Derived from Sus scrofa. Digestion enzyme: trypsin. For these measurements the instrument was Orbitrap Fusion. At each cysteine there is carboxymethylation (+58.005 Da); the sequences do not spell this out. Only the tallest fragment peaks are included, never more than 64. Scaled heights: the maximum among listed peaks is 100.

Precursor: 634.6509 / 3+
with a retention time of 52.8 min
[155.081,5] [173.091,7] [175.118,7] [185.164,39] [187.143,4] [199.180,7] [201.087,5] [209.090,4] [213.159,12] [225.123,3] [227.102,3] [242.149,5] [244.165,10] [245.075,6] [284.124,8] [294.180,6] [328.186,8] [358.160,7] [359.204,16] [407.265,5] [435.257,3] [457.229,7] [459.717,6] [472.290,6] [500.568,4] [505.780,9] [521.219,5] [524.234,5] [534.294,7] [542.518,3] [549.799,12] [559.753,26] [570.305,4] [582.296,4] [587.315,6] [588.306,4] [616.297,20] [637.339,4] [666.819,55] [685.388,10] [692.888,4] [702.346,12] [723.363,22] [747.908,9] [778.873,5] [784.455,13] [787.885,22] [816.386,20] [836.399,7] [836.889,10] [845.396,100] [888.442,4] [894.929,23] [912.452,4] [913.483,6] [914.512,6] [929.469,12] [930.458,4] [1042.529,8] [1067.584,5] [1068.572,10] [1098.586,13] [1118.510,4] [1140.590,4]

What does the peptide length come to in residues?
17 residues in total.

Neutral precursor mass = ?
Subtract 1.00728 from the m/z and multiply the result by 3: 1900.931 Da.

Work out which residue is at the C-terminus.
That is arginine (R).

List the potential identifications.
IVDELTIAESNCPRGAR
Estimated probability: 0.99

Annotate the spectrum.
173.091	int AE-CO
175.118	y1
185.164	a2
201.087	int AE
213.159	b2
245.075	int DE
328.186	b3
358.160	int DEL
457.229	b4
459.717	y8 2+
524.234	y9 2+
559.753	y10 2+
570.305	b5
616.297	y11 2+
666.819	y12 2+
723.363	y13 2+
778.873	y14-H2O 2+
784.455	b7
787.885	y14 2+
836.399	y15-H2O 2+
836.889	y15-NH3 2+
845.396	y15 2+
894.929	y16 2+
1118.510	y10

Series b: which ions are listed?
b2, b3, b4, b5 and b7.

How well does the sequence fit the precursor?
Since the calculated m/z is 634.6510, the error works out to -0.2 ppm.

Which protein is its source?
Collagen alpha-3(VI) chain (COL6A3, A0A8D0XST9), residues 2427 to 2443 (not unique: other genes encoding it, 50).